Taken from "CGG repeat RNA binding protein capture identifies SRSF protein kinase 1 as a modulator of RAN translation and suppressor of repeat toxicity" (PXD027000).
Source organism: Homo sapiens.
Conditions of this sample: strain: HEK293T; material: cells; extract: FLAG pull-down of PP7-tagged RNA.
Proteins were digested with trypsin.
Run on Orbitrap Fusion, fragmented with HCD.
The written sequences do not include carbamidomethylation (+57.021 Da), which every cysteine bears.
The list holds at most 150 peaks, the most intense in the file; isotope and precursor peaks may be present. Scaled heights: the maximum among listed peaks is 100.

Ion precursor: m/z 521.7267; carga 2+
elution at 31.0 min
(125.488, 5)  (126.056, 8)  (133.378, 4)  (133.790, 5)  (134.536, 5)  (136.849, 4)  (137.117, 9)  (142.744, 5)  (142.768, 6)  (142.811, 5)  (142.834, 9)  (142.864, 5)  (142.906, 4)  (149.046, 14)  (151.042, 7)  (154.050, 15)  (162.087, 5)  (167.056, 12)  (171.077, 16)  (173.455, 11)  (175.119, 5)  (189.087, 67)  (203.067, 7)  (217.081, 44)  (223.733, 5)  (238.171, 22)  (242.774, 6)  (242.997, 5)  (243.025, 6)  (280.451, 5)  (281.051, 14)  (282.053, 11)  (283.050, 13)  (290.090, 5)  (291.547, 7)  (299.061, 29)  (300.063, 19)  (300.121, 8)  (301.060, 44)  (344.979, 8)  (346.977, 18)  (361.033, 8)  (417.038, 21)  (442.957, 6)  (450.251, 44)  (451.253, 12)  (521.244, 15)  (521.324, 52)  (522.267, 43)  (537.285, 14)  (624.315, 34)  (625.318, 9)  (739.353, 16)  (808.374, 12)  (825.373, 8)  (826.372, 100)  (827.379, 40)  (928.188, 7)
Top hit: SESDSSPDSK[+4.0251] (confidence 0.99)
Mods: a SILAC label on K10; Theoretical neutral mass: 1041.4400 Da; Error: -1.1 ppm; Matched intensity: 45%; Bonds covered: 6 of 9; Residues whose order the peaks leave open: S1-E2, P7-D8, S9-K10
Assignments:
ion	m/z
y8	826.37
a2	189.09
y4	450.25
b2	217.08
y8 iso1	827.38
y6	624.32
y2	238.17
y7	739.35
y5	537.29
y8-H2O	808.37
y4 iso1	451.25
y6 iso1	625.32
internal SPD	300.12
internal SD	203.07